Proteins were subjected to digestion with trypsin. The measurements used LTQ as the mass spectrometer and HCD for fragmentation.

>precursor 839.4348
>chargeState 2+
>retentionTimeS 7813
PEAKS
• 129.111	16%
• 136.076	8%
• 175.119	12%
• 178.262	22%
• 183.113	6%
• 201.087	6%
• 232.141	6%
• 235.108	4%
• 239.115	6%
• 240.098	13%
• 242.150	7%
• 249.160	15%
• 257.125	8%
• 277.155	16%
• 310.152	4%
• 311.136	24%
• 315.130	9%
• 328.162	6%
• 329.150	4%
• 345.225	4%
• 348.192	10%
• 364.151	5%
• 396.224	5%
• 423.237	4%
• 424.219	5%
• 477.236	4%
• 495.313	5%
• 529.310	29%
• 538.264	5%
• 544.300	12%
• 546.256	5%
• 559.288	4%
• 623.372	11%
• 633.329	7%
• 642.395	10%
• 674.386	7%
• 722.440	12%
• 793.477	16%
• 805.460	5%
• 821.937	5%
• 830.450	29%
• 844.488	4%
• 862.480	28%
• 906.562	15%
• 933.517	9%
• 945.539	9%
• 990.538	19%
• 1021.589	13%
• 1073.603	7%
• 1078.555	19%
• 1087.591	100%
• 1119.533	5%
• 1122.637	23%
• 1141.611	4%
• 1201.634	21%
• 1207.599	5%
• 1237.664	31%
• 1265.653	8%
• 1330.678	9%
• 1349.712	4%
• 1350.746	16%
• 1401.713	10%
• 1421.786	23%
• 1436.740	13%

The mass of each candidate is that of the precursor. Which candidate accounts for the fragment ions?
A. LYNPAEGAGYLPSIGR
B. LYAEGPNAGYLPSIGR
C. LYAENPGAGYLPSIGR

Result: C, LYAENPGAGYLPSIGR.

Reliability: secure
Fragment ions: y11 1087.591, y5 529.310, y8 862.480, y12 1201.634, y10 990.538, b2 277.155, a2 249.160, y1 175.119, y11^2 544.300, y6 642.395, y14 1401.713, b3 348.192, int. AEN 315.130, y9 933.517, y13 1330.678, immonium Y 136.076, y2 232.141, int. AE 201.087, y7 805.460, int. YAE 364.151, b4 477.236, y3 345.225, int. YA 235.108, int. PGAGYL 559.288